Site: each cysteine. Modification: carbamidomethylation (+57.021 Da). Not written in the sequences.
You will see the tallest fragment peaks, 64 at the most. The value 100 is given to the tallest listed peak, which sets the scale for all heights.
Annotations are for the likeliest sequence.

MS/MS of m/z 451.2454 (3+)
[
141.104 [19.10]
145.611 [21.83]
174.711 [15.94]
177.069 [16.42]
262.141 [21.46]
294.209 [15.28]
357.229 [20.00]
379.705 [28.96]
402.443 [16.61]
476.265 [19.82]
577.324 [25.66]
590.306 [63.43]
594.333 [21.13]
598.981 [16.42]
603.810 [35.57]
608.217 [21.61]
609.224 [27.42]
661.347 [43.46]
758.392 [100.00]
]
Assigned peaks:
- 379.705: y7^2+
- 476.265: y4
- 590.306: y5
- 594.333: b5
- 603.810: y11-17^2+
- 661.347: y6
- 758.392: y7
Proposed peptide: KQLSHPANFGPR, 90%
PTMs: none; Elemental formula: C60H94N20O16; Mass error: -1.0 ppm; Explained intensity: 57%; Organism: Homo sapiens; Order not shown by the fragments: K1-H5, F9-R12

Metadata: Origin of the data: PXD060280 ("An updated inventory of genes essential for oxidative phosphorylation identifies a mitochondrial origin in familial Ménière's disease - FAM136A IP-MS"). The biological material was derived from Homo sapiens. The enzyme used for digestion was trypsin. Fragmentation: HCD; instrument: Orbitrap Exploris 480.